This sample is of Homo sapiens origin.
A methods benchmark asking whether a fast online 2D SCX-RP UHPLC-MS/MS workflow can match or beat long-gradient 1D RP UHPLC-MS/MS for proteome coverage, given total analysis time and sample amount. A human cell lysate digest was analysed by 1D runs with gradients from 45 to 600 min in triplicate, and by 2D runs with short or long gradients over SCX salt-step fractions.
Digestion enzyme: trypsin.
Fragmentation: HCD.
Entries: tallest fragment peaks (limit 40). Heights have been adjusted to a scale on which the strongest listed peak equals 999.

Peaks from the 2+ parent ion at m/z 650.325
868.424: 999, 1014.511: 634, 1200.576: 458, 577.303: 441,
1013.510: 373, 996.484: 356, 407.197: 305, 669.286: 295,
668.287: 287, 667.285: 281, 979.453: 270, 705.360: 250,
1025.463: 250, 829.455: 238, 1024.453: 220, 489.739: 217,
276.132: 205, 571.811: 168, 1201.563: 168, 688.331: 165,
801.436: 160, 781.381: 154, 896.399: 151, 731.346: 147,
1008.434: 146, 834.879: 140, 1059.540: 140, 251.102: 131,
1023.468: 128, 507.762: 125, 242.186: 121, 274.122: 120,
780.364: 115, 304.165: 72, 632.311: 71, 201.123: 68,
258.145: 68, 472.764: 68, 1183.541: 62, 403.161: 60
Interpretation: VGFQYQGIMQ(+0.98)K
Posterior probability: 0.99
Modifications: deamidation on Q10 | Chemical formula: C59H90N14O17S | Calculated monoisotopic mass: 1298.6329 Da | Matched intensity: 40% | Cleavages seen: 7 of 10 | From protein: YLP motif-containing protein 1 (YLPM1, P49750) | Position in protein: 398-408 | Species: Homo sapiens | Stretches of unproven order: G2-F3, M9-K11
Assigned peaks:
  258.145 y2-18
  304.165 b3
  407.197 y3
  577.303 y5
  688.331 y6-17
  705.360 y6
  780.364 b7
  868.424 y7
  979.453 y8-17
  996.484 y8
  1183.541 y10-17
  1200.576 y10